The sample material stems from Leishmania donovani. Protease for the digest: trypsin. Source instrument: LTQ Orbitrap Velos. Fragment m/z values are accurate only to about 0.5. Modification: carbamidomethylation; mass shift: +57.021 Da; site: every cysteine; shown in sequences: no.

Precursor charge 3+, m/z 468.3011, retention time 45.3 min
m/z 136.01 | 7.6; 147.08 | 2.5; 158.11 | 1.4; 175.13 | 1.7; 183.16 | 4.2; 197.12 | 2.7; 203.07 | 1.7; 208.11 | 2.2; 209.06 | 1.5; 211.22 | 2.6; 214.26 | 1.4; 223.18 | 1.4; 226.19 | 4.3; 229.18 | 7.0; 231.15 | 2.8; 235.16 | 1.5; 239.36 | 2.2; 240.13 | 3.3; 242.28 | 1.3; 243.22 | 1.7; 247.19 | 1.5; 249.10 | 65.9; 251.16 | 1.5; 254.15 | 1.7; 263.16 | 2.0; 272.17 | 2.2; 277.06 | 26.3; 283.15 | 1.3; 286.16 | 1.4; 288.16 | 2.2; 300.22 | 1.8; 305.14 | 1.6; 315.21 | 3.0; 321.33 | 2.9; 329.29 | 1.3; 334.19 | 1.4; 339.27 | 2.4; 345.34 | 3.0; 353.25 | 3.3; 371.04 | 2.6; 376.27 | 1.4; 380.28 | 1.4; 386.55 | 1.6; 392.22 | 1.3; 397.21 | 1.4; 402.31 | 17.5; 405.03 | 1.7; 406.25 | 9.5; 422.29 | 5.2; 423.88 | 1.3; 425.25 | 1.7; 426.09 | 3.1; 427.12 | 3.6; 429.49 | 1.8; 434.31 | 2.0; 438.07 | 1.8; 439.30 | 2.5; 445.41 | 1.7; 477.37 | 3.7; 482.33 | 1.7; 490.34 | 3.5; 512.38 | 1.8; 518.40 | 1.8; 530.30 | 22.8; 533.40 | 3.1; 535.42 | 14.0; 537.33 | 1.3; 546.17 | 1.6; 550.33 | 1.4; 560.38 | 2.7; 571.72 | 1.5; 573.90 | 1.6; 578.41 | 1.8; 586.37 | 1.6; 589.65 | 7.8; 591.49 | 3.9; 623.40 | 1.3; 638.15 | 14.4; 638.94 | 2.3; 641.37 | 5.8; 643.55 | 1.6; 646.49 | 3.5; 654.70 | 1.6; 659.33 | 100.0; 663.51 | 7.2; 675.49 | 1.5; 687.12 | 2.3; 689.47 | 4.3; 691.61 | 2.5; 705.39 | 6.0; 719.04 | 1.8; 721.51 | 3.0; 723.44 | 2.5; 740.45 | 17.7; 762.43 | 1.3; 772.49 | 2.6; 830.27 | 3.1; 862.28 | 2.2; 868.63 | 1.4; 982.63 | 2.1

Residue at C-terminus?
Lysine (K)

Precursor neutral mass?
1401.881 Da, obtained as 3 × (m/z − 1.00728).

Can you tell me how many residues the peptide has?
The peptide has 13 residues.

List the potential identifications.
KPPVIKPINTPAK
Conf.: 99%

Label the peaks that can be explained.
147.08 (y1) | 226.19 (b2) | 315.21 (y3) | 422.29 (b4) | 530.30 (y5) | 535.42 (b5) | 638.15 (y12++) | 646.49 (b6-NH3) | 663.51 (b6) | 723.44 (y7-NH3) | 740.45 (y7)

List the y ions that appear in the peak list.
y1, y3, y5, y7 and y12.

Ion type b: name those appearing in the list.
b2, b4, b5 and b6.

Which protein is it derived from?
Flagellum targeting protein kharon1, putative (CGC20_19235, A0A3Q8IL75), residues 302 to 314; it is shared, with other genes numbering 1.

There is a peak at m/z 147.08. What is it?
m/z: 147.08 | Ion: y1 | Description: the last residue (K), charge 1+